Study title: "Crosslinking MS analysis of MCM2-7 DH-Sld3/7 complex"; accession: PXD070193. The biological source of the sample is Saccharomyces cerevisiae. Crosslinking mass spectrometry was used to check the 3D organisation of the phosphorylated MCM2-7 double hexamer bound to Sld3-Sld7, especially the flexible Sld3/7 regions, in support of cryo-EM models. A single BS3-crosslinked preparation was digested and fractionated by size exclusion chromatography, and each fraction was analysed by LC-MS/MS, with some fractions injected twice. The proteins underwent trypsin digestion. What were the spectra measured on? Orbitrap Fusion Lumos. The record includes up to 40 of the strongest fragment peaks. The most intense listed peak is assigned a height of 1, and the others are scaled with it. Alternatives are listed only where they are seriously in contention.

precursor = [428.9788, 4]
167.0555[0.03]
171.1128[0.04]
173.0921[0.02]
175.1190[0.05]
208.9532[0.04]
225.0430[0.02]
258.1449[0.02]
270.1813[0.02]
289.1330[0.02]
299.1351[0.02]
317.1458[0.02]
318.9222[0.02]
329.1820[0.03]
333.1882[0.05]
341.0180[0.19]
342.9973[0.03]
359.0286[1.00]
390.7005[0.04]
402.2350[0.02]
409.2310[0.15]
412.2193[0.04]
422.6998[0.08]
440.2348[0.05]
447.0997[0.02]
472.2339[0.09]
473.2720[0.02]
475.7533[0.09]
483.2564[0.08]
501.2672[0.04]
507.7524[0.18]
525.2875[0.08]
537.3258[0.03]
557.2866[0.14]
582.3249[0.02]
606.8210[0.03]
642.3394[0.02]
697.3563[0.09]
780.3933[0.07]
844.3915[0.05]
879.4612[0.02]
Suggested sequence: TASGIAVVAVM[Oxidation]C[Carbamidomethyl]KPHR
Match confidence: 99%
Chemical formula: C72H125N23O21S2 | Mass error: -0.1 ppm | Explained intensity: 52% | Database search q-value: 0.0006 | Protein match: Elongator complex protein 3 (ELP3, Q02908) | Organism: Saccharomyces cerevisiae | Order not shown by the fragments: T1-A2, S3-G4, P14-H15
Fragment matches: b2 173.0921 | y1 175.1190 | int SGI 258.1449 | int AVV 270.1813 | b4-H2O 299.1351 | b4 317.1458 | int ASGI 329.1820 | y6-CH4SO 2+ 390.7005 | y3 409.2310 | b5-H2O 412.2193 | y6 2+ 422.6998 | y7-CH4SO 2+ 440.2348 | y7 2+ 472.2339 | a6 473.2720 | y8-CH4SO 2+ 475.7533 | b6-H2O 483.2564 | b6 501.2672 | y8 2+ 507.7524 | y9-CH4SO 2+ 525.2875 | y4 537.3258 | y9 2+ 557.2866 | b7-H2O 582.3249 | y10 2+ 606.8210 | y11 2+ 642.3394 | y5 697.3563 | y6-CH4SO 780.3933 | y6 844.3915 | y7-CH4SO 879.4612